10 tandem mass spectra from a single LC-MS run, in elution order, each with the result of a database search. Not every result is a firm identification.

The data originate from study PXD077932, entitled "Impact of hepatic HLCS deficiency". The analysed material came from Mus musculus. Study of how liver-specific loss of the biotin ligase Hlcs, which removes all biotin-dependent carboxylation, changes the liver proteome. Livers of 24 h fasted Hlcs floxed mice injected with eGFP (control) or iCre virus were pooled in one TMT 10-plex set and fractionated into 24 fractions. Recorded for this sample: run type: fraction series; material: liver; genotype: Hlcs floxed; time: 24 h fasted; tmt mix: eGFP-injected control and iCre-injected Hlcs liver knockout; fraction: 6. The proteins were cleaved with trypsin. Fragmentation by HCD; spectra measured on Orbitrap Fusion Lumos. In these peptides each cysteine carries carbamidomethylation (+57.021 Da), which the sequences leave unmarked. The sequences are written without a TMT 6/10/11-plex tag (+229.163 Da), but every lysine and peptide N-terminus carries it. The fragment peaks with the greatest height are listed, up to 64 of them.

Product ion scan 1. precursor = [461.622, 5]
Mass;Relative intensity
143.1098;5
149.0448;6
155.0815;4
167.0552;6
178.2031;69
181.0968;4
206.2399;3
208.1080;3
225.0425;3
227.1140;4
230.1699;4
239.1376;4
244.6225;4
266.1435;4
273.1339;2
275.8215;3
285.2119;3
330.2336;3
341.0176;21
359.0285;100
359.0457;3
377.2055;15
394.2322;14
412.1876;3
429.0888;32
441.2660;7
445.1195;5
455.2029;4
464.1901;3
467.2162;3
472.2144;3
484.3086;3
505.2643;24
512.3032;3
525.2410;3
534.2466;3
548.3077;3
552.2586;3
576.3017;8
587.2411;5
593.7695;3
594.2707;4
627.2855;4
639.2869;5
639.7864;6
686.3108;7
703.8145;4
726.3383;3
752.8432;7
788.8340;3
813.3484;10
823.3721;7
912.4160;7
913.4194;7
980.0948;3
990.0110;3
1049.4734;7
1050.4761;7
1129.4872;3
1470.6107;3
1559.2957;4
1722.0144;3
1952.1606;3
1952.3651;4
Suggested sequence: M[+15.9949]QAQPPGYHHVADREDHA
Match probability: 99%
Competing matches: none
Modifications: oxidation on M1
Bonds covered: 11 of 17
Peak assignments:
ion	m/z
b2	505.2643
b1	377.2055
y7	813.3484
b3	576.3017
y8 isotope	913.4194
y8	912.4160
y9 isotope	1050.4761
b2-64	441.2660
y9	1049.4734
y5	627.2855
y10^2 isotope	594.2707
y12^2	703.8145
cleaved tag	230.1699
y2	227.1140
b3-64	512.3032
y10^2	593.7695
a3	548.3077
y14^3	534.2466
y9^2	525.2410

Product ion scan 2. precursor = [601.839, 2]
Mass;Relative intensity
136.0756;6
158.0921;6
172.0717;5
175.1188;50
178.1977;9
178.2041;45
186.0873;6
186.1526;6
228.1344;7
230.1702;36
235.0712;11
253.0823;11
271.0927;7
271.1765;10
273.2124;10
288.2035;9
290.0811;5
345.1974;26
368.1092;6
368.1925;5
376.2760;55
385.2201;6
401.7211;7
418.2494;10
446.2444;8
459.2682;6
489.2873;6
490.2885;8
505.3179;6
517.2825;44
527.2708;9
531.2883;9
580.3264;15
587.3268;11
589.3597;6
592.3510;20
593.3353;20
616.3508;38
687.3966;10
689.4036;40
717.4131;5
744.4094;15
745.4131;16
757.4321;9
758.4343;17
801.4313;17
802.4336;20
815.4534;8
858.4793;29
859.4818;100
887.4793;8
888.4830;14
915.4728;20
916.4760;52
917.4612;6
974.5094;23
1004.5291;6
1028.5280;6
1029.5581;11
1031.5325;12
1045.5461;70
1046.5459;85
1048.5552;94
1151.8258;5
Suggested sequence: DTAVQGNIR
Match probability: 99%
Competing matches: none
Modifications: only the fixed ones
Bonds covered: 8 of 8
Peak assignments:
ion	m/z
y1	175.1188
b3	517.2825
b4	616.3508
cleaved tag	230.1702
y8	858.4793
b1	345.1974
b7	915.4728
b6	801.4313
b5	744.4094
y5	587.3268
a2	418.2494
y2-17	271.1765
y2	288.2035
y7	757.4321
a7	887.4793
b2	446.2444
y4	459.2682
a3	489.2873
y3-17	385.2201
y1-17	158.0921

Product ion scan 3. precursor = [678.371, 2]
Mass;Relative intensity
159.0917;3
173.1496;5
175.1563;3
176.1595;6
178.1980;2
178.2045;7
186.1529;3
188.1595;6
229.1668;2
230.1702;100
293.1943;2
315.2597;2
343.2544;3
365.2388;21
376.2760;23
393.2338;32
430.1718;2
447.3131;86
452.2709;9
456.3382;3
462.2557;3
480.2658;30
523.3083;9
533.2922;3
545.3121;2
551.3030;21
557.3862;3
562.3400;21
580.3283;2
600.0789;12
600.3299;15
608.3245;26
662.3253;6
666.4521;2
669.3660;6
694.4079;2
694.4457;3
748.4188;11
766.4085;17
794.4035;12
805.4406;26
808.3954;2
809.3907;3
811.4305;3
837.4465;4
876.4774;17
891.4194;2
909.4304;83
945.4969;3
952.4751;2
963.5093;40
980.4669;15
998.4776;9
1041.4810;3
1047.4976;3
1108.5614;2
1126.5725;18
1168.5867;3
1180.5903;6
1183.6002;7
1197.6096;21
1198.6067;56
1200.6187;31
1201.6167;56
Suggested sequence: YSAGWDAK
Match probability: 99%
Competing matches: none
Modifications: only the fixed ones
Bonds covered: 7 of 7
Peak assignments:
ion	m/z
cleaved tag	230.1702
y2	447.3131
b6	909.4304
y7	963.5093
b1	393.2338
b2	480.2658
b4	608.3245
y5	805.4406
y1	376.2760
a1	365.2388
y3	562.3400
b3	551.3030
a5	766.4085
y6	876.4774
b7	980.4669
b5	794.4035
y4	748.4188
a2	452.2709
a3	523.3083
precursor-18^2	669.3660
y7-18	945.4969
b3-18	533.2922
imm. W	159.0917
b2-18	462.2557
b6-18	891.4194
a7	952.4751
a4	580.3283
int AGWD	430.1718
y3-17	545.3121

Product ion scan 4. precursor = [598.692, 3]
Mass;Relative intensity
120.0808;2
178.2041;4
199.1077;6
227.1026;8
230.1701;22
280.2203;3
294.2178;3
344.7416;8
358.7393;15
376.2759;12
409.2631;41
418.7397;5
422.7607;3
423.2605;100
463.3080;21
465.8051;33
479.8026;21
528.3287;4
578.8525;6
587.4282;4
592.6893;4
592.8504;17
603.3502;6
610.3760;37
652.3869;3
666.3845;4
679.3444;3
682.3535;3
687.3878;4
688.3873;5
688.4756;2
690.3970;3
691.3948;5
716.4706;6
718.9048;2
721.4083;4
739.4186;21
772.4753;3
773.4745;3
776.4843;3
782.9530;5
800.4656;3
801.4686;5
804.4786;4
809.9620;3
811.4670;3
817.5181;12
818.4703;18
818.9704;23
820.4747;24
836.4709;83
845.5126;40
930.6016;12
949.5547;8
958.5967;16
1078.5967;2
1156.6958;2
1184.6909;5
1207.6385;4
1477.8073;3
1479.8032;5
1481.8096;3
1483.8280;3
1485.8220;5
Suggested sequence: KEEIPEFSK
Match probability: 99%
Competing matches: none
Modifications: only the fixed ones
Bonds covered: 8 of 8
Peak assignments:
ion	m/z
b3^2	423.2605
y5	836.4709
b3	845.5126
y3	610.3760
cleaved tag	230.1701
y4	739.4186
y2	463.3080
b4^2	479.8026
b6^2	592.8504
b4	958.5967
b2^2	358.7393
a4	930.6016
a3	817.5181
y1	376.2759
int PE	227.1026
y6	949.5547
b2	716.4706
int PE-28	199.1077
b6	1184.6909
y5^2	418.7397
y4-18	721.4083
b1	587.4282
b5^2	528.3287
precursor-18^3	592.6893
b7^2	666.3845
y8	1207.6385
b1^2	294.2178
a2	688.4756
y7	1078.5967
a6	1156.6958
imm. F	120.0808

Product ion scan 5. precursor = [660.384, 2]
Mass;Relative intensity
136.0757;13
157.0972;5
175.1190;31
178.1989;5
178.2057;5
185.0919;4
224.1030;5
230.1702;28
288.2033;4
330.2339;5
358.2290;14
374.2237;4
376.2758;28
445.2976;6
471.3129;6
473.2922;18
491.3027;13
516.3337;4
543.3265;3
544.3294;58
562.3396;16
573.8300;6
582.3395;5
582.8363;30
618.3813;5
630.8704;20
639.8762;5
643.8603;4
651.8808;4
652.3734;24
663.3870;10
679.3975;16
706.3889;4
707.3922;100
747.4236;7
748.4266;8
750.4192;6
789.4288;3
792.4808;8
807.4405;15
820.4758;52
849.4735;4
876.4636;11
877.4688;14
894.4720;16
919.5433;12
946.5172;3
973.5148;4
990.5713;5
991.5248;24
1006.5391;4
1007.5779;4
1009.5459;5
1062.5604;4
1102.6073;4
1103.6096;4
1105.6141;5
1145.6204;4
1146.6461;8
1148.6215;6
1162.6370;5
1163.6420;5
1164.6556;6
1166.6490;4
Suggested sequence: QLFEELRR
Match probability: 90%
Competing matches: none
Modifications: only the fixed ones
Bonds covered: 6 of 7
Peak assignments:
ion	m/z
y1	175.1190
cleaved tag	230.1702
b1	358.2290
b5	876.4636
b4	747.4236
b2	471.3129
b3	618.3813
a1	330.2339
Looks chimeric with: SGVAYIVAPSGSTADK, charge 3, m/z 661.04; its peaks: b2 374.2237, y1 376.2758, b3 473.2922, y2 491.3027, b4 544.3294, y3 562.3396, y4 663.3870, b5 707.3922, y5 750.4192, y6 807.4405, b6 820.4758, y7 894.4720, b7 919.5433, y8 991.5248, y9 1062.5604

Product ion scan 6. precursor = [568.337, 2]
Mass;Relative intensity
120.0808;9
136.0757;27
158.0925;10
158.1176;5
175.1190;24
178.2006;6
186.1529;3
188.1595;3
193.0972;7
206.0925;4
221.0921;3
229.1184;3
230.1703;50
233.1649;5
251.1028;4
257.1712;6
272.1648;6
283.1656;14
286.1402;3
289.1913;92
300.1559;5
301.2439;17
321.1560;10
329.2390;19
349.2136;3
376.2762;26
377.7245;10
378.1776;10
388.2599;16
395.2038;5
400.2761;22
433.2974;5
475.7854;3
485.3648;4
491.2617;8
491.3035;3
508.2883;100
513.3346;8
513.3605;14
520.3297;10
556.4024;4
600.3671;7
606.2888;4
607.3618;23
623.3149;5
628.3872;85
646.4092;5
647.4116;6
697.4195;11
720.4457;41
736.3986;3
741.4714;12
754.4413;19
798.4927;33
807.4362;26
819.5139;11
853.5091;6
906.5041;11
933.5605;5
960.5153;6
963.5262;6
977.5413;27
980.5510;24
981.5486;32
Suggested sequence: VAIDLGYR
Match probability: 99%
Competing matches: none
Modifications: only the fixed ones
Bonds covered: 7 of 7
Peak assignments:
ion	m/z
y4	508.2883
b4	628.3872
cleaved tag	230.1703
b6	798.4927
imm. Y	136.0757
y7	807.4362
y1	175.1190
b2	400.2761
b1	329.2390
a1	301.2439
b3	513.3605
b5	741.4714
y1-17	158.0925
y2-17	321.1560
y3-17	378.1776
y4-17	491.2617
int GY-28	193.0972
y5	623.3149
int AID	300.1559
y3	395.2038
y5-17	606.2888
a3	485.3648
y6	736.3986
int ID	229.1184
int GY	221.0921
int DLG	286.1402

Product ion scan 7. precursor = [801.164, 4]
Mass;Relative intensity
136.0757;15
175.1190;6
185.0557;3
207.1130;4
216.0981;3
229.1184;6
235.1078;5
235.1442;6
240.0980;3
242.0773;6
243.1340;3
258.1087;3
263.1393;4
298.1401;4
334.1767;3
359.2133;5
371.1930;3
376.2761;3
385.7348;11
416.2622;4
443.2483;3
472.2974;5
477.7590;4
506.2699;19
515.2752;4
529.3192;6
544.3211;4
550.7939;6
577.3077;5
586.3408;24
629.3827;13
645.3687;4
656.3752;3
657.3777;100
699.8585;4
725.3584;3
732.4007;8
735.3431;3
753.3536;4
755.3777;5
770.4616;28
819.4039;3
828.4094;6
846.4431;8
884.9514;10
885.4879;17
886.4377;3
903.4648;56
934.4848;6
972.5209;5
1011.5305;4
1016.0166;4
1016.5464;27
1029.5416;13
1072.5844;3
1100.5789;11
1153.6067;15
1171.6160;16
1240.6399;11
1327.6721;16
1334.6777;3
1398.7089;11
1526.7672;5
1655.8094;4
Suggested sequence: ELGGAIDSGAAYVLEQASSHIGNSTQAAVR
Match probability: 99%
Competing matches: none
Modifications: only the fixed ones
Bonds covered: 27 of 29
Peak assignments:
ion	m/z
b5	657.3777
y9	903.4648
b6	770.4616
y10	1016.5464
b4	586.3408
b7	885.4879
y13	1327.6721
b11	1171.6160
imm. Y	136.0757
y11	1153.6067
b9	1029.5416
a5	629.3827
b10	1100.5789
y14	1398.7089
y12	1240.6399
y17^2	884.9514
y8	846.4431
y7	732.4007
int ID	229.1184
y18^2	934.4848
y1	175.1190
int YV-28	235.1442
y16^2	828.4094
b3	529.3192
y15	1526.7672
y11^2	577.3077
b8	972.5209
b1	359.2133
y15-17^2	755.3777
b2	472.2974
int AY	235.1078
y6	645.3687
y19^2	1016.0166
int YV	263.1393
y16	1655.8094
y4	416.2622
y14^2	699.8585
int AY-28	207.1130
b9-18	1011.5305
y5	544.3211
int LEQ	371.1930
y9-17	886.4377
y16-18^2	819.4039
a10	1072.5844
int LE	243.1340
b12	1334.6777
int EQ-18	240.0980
int AYV	334.1767
int SGA	216.0981
int EQ	258.1087

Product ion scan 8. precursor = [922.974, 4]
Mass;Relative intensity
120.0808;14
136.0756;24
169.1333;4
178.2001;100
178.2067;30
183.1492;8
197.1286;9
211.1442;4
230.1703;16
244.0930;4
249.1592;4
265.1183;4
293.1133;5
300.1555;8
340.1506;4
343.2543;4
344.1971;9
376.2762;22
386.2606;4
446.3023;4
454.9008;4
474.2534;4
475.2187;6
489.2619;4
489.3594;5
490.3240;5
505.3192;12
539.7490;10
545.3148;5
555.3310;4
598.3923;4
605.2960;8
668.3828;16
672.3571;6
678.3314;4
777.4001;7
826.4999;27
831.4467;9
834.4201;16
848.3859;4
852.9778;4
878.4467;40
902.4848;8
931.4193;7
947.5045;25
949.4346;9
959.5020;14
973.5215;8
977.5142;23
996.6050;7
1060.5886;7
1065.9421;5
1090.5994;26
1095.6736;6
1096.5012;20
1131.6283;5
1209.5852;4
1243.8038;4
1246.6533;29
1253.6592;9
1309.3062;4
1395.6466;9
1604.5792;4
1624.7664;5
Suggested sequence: LFSGEDVLYEGDSIVYPVFINEAAYYEK
Match probability: 90%
Competing matches: none
Modifications: only the fixed ones
Bonds covered: 12 of 27
Peak assignments:
ion	m/z
b6	878.4467
b8	1090.5994
imm. Y	136.0756
b7	977.5142
y1	376.2762
y3	668.3828
cleaved tag	230.1703
imm. F	120.0808
b7-18	959.5020
y2	505.3192
b9	1253.6592
y4	831.4467
int PVF	344.1971
y6	973.5215
y5	902.4848
b2	490.3240
b1	343.2543

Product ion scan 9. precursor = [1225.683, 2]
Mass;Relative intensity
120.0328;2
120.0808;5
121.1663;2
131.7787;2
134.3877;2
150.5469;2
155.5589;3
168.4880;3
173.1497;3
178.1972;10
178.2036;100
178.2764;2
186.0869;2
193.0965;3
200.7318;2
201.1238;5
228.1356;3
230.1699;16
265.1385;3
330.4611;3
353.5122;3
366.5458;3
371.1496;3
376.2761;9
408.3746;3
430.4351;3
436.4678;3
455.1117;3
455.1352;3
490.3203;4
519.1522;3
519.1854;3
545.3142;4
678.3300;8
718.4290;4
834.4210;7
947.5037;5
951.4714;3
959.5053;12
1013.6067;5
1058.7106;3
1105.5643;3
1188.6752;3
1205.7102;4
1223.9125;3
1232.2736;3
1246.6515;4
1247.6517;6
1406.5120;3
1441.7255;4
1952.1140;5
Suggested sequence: EGFDVGIIADPLYILDNK
Match probability: 90%
Competing matches: none
Modifications: only the fixed ones
Bonds covered: 7 of 17
Peak assignments:
ion	m/z
cleaved tag	230.1699
y1	376.2761
b4	678.3300
b6	834.4210
b10 isotope	1247.6517
b7	947.5037
imm. F	120.0808
y4	718.4290
y2	490.3203
b10	1246.6515

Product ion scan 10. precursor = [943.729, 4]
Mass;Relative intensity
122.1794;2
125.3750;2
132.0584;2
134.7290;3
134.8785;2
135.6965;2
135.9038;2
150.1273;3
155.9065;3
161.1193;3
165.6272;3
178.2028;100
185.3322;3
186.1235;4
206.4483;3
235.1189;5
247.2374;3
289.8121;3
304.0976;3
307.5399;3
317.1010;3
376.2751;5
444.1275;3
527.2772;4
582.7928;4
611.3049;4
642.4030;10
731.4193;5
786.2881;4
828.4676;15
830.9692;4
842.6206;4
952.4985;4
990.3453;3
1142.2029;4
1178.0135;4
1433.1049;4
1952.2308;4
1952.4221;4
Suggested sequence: AIIDM[+15.9949]YTEGVADLEIMILYYPHM[+15.9949]PPEEK
Match probability: 30%
Competing matches: AIIDM[+15.9949]YTEGVADLEIM[+15.9949]ILYYPHMPPEEK (prob. 30%); something unlisted (prob. 40%)
Positional isomers that this scan does not fully resolve.
Peak assignments for the leading candidate:
ion	m/z
y5	828.4676
b4	642.4030
y1	376.2751
y4	731.4193
b6	952.4985